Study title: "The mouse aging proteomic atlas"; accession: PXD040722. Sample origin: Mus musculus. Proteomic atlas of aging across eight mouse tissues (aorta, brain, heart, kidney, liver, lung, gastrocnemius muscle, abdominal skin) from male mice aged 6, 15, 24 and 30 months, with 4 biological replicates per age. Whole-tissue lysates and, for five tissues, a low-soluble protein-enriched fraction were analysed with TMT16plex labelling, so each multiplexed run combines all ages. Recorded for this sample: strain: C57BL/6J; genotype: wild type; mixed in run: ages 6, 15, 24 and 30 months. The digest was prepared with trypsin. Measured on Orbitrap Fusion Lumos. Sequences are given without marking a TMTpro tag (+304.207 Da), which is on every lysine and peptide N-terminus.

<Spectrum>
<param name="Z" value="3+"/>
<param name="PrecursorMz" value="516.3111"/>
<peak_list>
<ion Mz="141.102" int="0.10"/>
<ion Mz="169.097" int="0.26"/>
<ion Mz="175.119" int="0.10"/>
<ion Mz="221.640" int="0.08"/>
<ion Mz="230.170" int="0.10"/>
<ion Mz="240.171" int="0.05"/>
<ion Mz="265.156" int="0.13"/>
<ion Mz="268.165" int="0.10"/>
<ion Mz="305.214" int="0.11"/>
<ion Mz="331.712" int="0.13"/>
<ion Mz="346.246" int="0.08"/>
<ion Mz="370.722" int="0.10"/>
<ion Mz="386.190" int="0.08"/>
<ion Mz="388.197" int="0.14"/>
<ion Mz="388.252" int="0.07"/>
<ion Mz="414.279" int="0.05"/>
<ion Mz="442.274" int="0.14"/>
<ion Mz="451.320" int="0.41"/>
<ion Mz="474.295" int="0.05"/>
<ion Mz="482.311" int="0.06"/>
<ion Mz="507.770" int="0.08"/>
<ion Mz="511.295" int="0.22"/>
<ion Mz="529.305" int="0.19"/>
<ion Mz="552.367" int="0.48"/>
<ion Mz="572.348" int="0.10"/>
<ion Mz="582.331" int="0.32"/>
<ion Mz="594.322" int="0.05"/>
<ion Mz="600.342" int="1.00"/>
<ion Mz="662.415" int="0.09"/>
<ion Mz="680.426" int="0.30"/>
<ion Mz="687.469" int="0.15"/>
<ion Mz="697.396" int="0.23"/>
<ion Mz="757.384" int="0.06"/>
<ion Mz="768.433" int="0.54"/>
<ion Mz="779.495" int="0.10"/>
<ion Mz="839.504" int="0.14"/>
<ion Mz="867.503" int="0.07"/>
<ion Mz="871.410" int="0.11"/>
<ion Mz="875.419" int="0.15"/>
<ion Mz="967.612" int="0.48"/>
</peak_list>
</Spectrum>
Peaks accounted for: y1 at 451.32; y2 at 552.37; y3 at 680.43; y4 at 779.50; y6++ at 474.30; b1 at 442.27; b1++ at 221.64; b2 at 529.31; b2++ at 265.16; b3 at 600.34; b4 at 697.40; b5 at 768.43; b6 at 867.50; y3-H2O at 662.42; y3-H2O++ at 331.71; b2-H2O at 511.30; b3-H2O at 582.33; a1 at 414.28; a3 at 572.35; a6 at 839.50; internal AP-CO at 141.10; internal AP at 169.10; internal PAV at 268.17; whole tag at 305.21
Top hit: HSAPAVQTK (confidence 0.99)
Monoisotopic mass: 1545.9124 Da
Precursor mass error: -0.6 ppm
Explained intensity: 74%
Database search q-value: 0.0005
Protein match: Trifunctional enzyme subunit beta, mitochondrial (Hadhb, Q99JY0)
Position in protein: 34-42
Residues whose order the peaks leave open: none